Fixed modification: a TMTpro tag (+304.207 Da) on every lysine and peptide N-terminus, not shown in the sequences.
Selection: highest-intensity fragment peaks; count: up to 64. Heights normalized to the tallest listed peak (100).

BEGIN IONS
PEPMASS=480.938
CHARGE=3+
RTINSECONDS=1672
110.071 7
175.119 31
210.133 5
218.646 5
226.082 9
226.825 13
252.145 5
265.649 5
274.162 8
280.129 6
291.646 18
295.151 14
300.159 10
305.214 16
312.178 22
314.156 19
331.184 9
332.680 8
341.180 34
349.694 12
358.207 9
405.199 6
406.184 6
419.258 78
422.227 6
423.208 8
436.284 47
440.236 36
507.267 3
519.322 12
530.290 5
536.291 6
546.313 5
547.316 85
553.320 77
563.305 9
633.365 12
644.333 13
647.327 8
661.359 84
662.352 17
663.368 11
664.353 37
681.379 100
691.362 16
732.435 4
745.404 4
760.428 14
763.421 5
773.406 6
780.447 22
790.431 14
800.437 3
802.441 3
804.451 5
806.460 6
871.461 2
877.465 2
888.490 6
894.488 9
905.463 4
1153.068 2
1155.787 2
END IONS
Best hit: NQNVQLQHR 99%
Mods: only the fixed ones
Intensity explained: 68%
Bonds covered: 8 of 8
From protein: Swiss Army Knife 2H phosphoesterase domain-containing protein (Bd2054, Q6MLF7)
Protein positions: 73-81
Organism: Bdellovibrio bacteriovorus
Measured neutral mass: 1439.792 Da
Order taken from the database: none
Explained peaks:
y1	175.119
y2	312.178
y3	440.236
y4	553.320
y5	681.379
y6	780.447
y7	894.488
b1	419.258
b2	547.316
b3	661.359
b4	760.428
b5	888.490
y2-NH3	295.151
y3-H2O	422.227
y3-NH3	423.208
y4-NH3	536.291
y5-NH3	664.353
y5-NH3^2	332.680
y6-NH3	763.421
y7-NH3	877.465
b2-NH3	530.290
b3-NH3	644.333
b5-NH3	871.461
a2	519.322
a3	633.365
a4	732.435
internal QLQH	507.267
imm. H	110.071
whole tag	305.214

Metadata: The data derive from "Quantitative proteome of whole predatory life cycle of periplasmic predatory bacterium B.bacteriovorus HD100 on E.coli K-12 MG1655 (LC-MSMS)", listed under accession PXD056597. Taxonomy: Bdellovibrio bacteriovorus HD100. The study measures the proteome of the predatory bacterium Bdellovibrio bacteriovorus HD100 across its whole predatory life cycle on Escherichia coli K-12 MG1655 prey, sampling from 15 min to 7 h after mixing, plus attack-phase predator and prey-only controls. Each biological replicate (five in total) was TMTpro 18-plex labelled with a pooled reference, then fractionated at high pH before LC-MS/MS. Proteins were subjected to digestion with trypsin. Instrument = Orbitrap Fusion Lumos.